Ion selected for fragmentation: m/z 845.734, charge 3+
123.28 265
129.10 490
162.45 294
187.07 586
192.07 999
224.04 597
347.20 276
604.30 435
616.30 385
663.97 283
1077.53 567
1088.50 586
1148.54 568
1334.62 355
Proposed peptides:
1) KNEMLAEQSGLGEASSEAVEQAEK | 0.90
Molecular formula: C103H171N29O43S; Monoisotopic mass: 2534.1806 Da; Share of listed intensity explained: 46%; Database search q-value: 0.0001; From protein: Nuclease SbcCD subunit C (sbcC, O06714); Protein positions: 197-220; Organism: Bacillus subtilis; Residues whose order the peaks leave open: K1-L5, A6-G10, G12-E13, A14-V19, E20-Q21, A22-K24
Fragment assignments: {"347.20": "y3", "604.30": "y5", "1148.54": "y11", "1334.62": "y13", "616.30": "b5", "1088.50": "b10", "129.10": "y1-18"}

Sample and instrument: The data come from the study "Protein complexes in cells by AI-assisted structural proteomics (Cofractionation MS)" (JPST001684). Species of origin: Bacillus subtilis subsp. subtilis str. 168. Sample details: strain: 168. The digest was prepared with trypsin. MS instrument: Q Exactive.